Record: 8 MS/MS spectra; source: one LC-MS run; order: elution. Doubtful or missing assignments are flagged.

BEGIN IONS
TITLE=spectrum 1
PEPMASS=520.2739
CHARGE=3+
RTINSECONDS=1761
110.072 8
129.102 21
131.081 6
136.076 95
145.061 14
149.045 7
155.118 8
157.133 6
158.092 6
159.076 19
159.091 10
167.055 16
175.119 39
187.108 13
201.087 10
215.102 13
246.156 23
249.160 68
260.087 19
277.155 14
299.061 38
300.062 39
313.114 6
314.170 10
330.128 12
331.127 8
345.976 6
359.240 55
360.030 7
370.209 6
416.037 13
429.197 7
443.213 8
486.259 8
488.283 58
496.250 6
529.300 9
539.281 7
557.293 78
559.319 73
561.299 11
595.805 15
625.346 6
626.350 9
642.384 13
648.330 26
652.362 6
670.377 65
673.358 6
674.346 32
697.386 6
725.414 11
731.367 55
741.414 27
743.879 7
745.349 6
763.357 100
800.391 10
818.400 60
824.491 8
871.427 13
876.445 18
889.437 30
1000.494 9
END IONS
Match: no peptide assigned

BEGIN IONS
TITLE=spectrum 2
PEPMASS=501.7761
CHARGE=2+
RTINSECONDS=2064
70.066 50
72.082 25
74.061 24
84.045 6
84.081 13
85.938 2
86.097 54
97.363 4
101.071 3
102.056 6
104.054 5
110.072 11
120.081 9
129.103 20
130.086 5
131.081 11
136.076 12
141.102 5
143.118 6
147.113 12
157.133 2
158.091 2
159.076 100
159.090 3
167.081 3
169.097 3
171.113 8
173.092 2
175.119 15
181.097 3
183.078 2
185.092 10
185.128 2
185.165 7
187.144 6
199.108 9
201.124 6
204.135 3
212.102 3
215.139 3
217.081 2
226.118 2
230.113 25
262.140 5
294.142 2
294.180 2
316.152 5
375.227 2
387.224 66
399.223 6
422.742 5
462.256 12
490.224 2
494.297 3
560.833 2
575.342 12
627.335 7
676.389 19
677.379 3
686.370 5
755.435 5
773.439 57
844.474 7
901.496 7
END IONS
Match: no peptide assigned

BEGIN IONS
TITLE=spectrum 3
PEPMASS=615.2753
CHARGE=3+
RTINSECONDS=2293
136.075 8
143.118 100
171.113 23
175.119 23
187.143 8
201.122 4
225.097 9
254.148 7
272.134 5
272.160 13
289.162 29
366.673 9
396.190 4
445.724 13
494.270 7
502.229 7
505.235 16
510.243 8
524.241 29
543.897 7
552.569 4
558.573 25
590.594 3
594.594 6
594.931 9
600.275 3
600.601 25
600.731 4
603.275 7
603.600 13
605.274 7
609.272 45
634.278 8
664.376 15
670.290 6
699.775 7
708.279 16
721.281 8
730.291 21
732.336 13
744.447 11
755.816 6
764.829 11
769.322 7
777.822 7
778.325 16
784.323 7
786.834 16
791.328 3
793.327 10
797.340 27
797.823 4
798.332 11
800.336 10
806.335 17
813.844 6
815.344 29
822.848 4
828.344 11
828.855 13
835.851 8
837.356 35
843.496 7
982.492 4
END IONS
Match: no reliable match

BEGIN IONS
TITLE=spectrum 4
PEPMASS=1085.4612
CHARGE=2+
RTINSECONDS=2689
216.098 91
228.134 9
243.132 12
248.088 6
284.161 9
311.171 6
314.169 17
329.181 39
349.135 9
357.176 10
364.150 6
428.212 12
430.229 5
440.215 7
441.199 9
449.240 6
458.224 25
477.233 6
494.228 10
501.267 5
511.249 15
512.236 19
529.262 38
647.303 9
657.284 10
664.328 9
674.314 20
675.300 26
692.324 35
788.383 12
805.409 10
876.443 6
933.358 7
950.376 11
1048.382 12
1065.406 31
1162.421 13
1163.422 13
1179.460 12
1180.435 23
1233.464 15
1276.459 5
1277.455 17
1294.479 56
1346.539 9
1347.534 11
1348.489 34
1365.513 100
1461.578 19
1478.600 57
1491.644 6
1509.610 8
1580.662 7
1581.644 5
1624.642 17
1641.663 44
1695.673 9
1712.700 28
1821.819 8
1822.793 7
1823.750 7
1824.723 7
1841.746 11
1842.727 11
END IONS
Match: unassigned

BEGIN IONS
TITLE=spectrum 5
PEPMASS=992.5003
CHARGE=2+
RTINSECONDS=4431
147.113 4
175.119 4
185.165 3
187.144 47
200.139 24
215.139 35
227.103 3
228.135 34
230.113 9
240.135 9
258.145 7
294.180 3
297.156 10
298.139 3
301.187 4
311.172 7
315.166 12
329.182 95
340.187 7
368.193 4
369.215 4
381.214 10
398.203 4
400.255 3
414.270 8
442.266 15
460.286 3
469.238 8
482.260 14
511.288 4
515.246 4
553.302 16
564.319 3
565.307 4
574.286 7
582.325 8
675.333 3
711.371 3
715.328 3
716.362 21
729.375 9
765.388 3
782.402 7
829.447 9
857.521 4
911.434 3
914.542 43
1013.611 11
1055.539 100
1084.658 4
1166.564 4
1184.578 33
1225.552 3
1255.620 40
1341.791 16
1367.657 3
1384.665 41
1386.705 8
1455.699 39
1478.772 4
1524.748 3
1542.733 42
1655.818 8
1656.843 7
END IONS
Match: unknown

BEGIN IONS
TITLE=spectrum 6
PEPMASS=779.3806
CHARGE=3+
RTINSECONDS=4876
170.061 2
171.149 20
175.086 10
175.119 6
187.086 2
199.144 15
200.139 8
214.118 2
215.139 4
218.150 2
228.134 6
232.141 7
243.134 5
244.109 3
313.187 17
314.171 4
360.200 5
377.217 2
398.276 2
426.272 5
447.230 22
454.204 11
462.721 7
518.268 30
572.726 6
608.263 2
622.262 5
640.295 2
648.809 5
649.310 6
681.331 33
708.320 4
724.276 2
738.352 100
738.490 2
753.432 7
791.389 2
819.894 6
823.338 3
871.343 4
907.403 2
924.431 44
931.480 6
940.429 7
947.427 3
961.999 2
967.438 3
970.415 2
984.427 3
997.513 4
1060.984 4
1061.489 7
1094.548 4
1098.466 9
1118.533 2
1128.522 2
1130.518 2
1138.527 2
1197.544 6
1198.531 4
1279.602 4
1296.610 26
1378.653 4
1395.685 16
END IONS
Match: unknown

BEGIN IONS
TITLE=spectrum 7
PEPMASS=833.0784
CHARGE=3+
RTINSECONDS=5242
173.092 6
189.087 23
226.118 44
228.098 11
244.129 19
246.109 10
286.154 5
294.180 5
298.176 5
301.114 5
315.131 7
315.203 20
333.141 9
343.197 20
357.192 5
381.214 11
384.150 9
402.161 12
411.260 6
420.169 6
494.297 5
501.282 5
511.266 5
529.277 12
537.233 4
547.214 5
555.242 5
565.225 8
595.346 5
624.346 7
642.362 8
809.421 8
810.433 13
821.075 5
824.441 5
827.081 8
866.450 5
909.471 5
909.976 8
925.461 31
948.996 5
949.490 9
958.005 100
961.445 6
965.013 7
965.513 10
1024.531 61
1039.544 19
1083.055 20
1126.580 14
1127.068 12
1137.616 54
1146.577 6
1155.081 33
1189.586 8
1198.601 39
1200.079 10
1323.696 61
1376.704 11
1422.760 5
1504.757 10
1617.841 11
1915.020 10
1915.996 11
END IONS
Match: unidentified
Several fragments fit a peptide of similar m/z: ATAVWLVDNTTLSFK/2 at m/z 833.45, with b2 173.092, b3 244.129, y2 294.180, b4 343.197, y3 381.214, y4 494.297, b5 529.277, y5 595.346, b6 642.362, y7 810.433, y8 925.461, y9 1024.531, y10 1137.616, y11 1323.696, y12 1422.760

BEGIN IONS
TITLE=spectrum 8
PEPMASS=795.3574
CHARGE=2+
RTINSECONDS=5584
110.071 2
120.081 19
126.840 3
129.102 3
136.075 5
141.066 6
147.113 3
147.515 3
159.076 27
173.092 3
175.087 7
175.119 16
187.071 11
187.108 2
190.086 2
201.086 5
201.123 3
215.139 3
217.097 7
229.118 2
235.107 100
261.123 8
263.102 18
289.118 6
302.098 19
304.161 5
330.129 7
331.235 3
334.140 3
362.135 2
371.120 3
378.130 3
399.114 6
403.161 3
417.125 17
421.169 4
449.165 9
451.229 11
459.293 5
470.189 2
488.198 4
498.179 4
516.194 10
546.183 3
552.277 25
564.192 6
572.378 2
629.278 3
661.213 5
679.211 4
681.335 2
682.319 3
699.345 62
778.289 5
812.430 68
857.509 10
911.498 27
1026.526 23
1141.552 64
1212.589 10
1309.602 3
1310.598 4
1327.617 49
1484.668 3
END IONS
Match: unknown

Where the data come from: The sample comes from Paracoccus denitrificans SD1. Cell pellets lysed in detergent with heat and sonication, reduced (TCEP), alkylated (iodoacetamide), SP3 cleanup and tryptic digest, C18 desalting; nanoLC C18 reversed-phase, Orbitrap, data-independent acquisition. The sample: material: cells. Digestion protease: trypsin. The spectra come from Orbitrap Exploris 480, and fragmentation was by HCD.